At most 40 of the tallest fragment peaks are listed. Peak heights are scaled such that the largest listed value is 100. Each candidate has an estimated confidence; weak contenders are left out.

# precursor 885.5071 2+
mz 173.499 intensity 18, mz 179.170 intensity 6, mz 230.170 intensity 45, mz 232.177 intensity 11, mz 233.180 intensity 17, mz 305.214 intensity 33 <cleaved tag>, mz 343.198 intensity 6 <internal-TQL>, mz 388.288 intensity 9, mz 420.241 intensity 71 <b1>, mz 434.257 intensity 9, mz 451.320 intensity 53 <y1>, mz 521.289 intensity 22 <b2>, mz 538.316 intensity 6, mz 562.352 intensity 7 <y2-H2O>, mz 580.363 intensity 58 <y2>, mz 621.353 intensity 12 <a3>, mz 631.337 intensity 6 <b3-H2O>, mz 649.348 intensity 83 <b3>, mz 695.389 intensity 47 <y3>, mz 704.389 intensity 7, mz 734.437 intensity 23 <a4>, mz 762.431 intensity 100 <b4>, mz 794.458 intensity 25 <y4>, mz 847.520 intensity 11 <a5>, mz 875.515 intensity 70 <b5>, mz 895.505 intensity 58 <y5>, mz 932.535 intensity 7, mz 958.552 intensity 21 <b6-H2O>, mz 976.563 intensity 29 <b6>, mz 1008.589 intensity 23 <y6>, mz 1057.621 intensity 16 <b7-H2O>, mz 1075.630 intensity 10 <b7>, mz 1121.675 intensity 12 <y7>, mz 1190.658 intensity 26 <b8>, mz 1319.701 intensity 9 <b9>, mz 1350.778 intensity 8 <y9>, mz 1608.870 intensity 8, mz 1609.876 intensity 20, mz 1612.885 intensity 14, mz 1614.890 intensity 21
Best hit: [TMTpro]-DTQLITVDEK[TMTpro] [0.99]
Chemical formula: C65[13C]14H134N14[15N]4O26
Calculated mass: 1769.0068 Da
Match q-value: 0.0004
Source protein: NADH dehydrogenase [ubiquinone] iron-sulfur protein 4, mitochondrial (Ndufs4, Q5XIF3)
Residues: 49-58
Species: Rattus norvegicus
Order not shown by the fragments: none

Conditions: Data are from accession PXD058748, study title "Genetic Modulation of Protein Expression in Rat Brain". Organism: Rattus norvegicus. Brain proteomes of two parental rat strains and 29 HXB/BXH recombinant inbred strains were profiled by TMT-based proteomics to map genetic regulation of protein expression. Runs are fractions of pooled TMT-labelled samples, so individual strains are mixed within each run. Conditions of this sample: material: whole brain. Proteins were cut into peptides with trypsin. The measurements used Orbitrap Fusion as the mass spectrometer and HCD for fragmentation.